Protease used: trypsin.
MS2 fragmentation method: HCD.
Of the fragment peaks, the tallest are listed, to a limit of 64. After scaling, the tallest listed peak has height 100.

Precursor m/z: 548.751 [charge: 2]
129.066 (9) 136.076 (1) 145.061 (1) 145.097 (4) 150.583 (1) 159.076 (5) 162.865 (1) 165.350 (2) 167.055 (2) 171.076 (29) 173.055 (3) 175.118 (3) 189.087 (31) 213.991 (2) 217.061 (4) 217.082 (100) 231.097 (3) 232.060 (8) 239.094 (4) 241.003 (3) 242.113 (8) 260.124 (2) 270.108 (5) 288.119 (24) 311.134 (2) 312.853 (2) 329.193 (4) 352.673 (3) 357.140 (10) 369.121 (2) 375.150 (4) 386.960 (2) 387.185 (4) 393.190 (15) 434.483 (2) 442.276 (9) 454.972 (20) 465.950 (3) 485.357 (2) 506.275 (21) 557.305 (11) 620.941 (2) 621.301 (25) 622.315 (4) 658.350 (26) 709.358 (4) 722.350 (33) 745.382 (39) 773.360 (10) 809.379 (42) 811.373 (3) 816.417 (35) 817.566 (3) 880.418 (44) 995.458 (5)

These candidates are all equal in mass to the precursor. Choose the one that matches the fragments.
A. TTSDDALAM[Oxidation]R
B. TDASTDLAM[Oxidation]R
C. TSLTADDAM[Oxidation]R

TDASTDLAM[Oxidation]R, option B. The b and y ion matches total 4 for A, 10 for B and 4 for C.

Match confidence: confident
Peak labels:
175.12 y1 +R
393.19 y3 +AM[Oxidation]
506.28 y4 +L
621.30 y5 +D
722.35 y6 +T
809.38 y7 +S
880.42 y8 +A
217.08 b2 +TD
288.12 b3 +A
375.15 b4 +S
329.19 y3-CH4SO
442.28 y4-CH4SO
557.31 y5-CH4SO
658.35 y6-CH4SO
352.67 y6-H2O(2+)
745.38 y7-CH4SO
816.42 y8-CH4SO
270.11 b3-H2O
357.14 b4-H2O
189.09 a2
260.12 a3
159.08 AS internal